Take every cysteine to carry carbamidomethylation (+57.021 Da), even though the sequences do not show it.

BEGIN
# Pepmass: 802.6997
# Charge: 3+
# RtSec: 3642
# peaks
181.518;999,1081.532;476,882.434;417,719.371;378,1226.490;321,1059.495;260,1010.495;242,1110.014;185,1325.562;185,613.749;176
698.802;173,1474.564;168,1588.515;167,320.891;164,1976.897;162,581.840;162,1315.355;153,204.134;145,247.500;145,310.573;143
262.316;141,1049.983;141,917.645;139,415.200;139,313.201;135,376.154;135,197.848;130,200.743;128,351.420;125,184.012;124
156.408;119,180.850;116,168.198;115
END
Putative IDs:
  GMTPQAHCDDIVAQYTDLWGK [fairly confident]
PTMs: only the fixed ones | Mass error: -0.3 ppm | Explained intensity: 40% | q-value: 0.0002 | Protein match: methionine--tRNA ligase (CHLRE_12g487100v5, A0A2K3D2C1) | Protein positions: 145-165 | Protein's organism: Chlamydomonas reinhardtii | Stretches of unproven order: G1-I11, T16-W19, G20-K21
Identified fragments: 204.134 [y2+] | 415.200 [internal DLW] | 613.749 [b11++] | 698.802 [b13++] | 719.371 [y6+] | 882.434 [y7+] | 1010.495 [y8+] | 1049.983 [y18-H2O++] | 1081.532 [y9+] | 1226.490 [b11+] | 1325.562 [b12+]

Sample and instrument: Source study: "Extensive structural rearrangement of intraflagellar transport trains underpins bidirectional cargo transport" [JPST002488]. Organism(s): Chlamydomonas reinhardtii. Sample details: strain: CC-4422 (dhc1b-3, mt+); genotype: dhc1b-3 temperature-sensitive dynein-2 heavy chain mutant; material: cilia; treatment: 34 °C for 10 hours, in situ DSSO cross-linking; medium: Tris-acetate-phosphate (TAP); extract: DSSO cross-linked peptides, size exclusion chromatography fraction; fraction: SEC C4. Cleaved with trypsin. Which instrument? Orbitrap Eclipse.